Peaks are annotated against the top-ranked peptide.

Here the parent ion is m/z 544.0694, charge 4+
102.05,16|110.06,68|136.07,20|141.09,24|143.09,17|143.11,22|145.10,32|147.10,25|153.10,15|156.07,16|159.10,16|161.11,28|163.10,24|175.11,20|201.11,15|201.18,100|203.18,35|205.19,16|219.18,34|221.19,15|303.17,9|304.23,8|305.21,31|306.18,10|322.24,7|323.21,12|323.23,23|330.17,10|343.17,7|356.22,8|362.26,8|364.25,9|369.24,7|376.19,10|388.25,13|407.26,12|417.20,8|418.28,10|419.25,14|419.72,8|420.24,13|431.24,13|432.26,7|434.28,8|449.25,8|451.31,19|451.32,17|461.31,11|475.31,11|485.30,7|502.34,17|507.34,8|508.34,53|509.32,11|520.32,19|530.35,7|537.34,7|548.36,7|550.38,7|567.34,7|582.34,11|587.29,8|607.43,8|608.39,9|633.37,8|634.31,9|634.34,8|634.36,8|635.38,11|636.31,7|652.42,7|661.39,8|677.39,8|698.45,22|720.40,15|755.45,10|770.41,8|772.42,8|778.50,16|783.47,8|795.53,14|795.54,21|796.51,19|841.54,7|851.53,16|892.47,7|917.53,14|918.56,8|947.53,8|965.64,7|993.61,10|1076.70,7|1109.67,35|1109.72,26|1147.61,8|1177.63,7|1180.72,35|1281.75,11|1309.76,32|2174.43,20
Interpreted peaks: {"y1+ +K(+304.21)": 451.32, "y2+ +G": 508.34, "b5+": 1109.67, "b6+ +A": 1180.72, "b7+ +E": 1309.76, "y1-NH3+": 434.28, "b6-NH3++": 582.34}
Possible identities:
1. (+304.21)-K(+304.21)GSLDAEEQVGK(+304.21): 0.90
Theoretical neutral mass: 2172.2518 Da; Error: -1.5 ppm; Bond coverage: 5 of 11; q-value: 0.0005; Source protein: Uncharacterized protein (Ahy_B10g105056, A0A444X716)

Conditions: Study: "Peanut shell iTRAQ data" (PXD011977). Sampled organism(s): Arachis hypogaea. Sample details: run type: fraction series; material: shell; extract: high-pH reversed-phase peptide fraction; itraq channels: mixed treatment conditions. Cleaved with trypsin. For these measurements the instrument was TripleTOF 5600.